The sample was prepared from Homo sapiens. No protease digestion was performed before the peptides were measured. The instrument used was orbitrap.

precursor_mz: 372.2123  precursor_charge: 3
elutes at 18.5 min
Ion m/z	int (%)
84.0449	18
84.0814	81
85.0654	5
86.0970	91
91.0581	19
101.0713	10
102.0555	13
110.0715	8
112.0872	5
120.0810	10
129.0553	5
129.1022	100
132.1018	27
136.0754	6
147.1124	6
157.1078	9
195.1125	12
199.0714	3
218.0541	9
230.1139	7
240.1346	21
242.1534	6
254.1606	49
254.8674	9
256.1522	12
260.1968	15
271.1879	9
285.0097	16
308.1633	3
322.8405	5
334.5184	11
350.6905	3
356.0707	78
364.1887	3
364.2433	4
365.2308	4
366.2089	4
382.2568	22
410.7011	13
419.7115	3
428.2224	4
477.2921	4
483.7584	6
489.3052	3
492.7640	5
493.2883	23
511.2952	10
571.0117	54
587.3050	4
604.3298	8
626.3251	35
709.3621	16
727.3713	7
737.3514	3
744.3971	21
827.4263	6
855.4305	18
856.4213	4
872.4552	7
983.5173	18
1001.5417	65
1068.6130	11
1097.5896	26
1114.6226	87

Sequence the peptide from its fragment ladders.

The precursor at m/z 372.2123 with charge 3+ has a neutral mass of 1113.615 Da.

y series, C-terminal end first, starting from the mass of water plus a proton (19.018):
y1 132.1018: +113.0840 = L/I
y2 260.1968: +128.0950 = K
y4 489.3052: +229.1084 = a gap consistent with Q + T
y5 604.3298: +115.0246 = D
From the last y ion to the intact peptide (MH+): 510.29 = residues left unassigned

Reading from the N-terminal end, the b series starts at a proton (1.007):
b2 254.1606: +253.1533 = a gap consistent with P + R
b3 382.2568: +128.0962 = K
b4 511.2952: +129.0384 = E
b5 626.3251: +115.0299 = D
b6 727.3713: +101.0462 = T
b7 855.4305: +128.0592 = Q
b8 983.5173: +128.0868 = K
MH+ - H2O - last b ion: 113.09 = L/I

So far the sequence reads <253.1533>KEDTQKL, with masses in place of the unread parts. L stands for leucine or isoleucine, which have the same mass.

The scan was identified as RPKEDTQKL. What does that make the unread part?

Gap 253.1533 -> RP (253.154)
Peptide mass: 1113.614 Da (calculated).

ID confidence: confident, 99%
Explained peaks: 84.04 Imm-E-18, 84.08 Imm-K-17, 86.10 Imm-L/I, 101.07 Imm-Q, 102.06 Imm-E, 112.09 Imm-R-17, 132.10 y(1), 254.16 b(2), 256.15 b(4)^2, 260.20 y(2), 364.19 b(6)^2, 364.24 b(3)-18, 365.23 b(3)-17, 366.21 parent-18^3, 382.26 b(3), 428.22 b(7)^2, 483.76 b(8)-17^2, 489.31 y(4), 493.29 b(4)-18, 511.30 b(4), 587.31 y(5)-17, 604.33 y(5), 626.33 b(5), 709.36 b(6)-18, 727.37 b(6), 855.43 b(7), 983.52 b(8), 1114.62 parent